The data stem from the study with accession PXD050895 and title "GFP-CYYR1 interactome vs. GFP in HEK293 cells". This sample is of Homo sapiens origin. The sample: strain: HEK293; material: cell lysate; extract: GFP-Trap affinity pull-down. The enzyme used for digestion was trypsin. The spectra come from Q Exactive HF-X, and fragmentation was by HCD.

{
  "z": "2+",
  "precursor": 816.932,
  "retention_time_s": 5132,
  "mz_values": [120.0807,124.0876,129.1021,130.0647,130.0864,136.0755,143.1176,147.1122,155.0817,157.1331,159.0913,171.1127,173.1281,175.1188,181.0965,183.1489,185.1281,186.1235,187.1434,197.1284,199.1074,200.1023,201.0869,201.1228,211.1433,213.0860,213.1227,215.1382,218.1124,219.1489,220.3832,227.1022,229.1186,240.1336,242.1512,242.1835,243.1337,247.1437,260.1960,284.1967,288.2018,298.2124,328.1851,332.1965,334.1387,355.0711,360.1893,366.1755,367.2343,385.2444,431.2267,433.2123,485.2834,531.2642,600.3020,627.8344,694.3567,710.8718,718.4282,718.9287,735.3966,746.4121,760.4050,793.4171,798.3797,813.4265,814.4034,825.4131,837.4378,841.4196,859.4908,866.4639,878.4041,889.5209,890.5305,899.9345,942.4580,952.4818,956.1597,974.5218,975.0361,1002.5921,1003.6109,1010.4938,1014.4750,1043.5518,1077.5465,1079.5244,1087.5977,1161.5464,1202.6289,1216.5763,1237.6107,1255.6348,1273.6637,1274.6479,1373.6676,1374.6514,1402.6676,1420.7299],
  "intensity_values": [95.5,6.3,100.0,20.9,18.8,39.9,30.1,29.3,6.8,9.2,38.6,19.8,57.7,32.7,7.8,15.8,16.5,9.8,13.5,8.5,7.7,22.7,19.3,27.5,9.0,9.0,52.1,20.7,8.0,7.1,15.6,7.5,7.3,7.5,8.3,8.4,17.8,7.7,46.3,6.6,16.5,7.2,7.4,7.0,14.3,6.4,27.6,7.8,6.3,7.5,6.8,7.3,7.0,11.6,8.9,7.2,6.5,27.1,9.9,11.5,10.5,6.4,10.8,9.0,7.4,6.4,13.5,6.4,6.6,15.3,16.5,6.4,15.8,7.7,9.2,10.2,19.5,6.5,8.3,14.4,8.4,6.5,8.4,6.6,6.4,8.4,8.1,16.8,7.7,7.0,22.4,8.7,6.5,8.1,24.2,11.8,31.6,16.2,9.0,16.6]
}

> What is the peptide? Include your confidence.
  [Acetyl]-AVFADLDLRAGSDLK (99%)

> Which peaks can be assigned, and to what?
immonium F	120.0807
y1-H2O	129.1021
y1-NH3	130.0864
y1	147.1122
a2	185.1281
b2	213.1227
y2-H2O	242.1835
y2	260.1960
a3	332.1965
int(FAD)	334.1387
b3	360.1893
b4	431.2267
y13^2	710.8718
y7	746.4121
y14^2	760.4050
y8	859.4908
y9	974.5218
b9	1043.5518
y10	1087.5977
y11	1202.6289
y12	1273.6637
b13	1373.6676
y13	1420.7299
Probable second peptide in the scan: GILTLKYPIEHGIITNWDDMEKIWHHTFYNELR (5+, m/z 817.42): b2 171.1127, y1 175.1188, b3 284.1967, y2 288.2018, b4 385.2444, y6 841.4196, y7 942.4580, y8 1079.5244, y9 1216.5763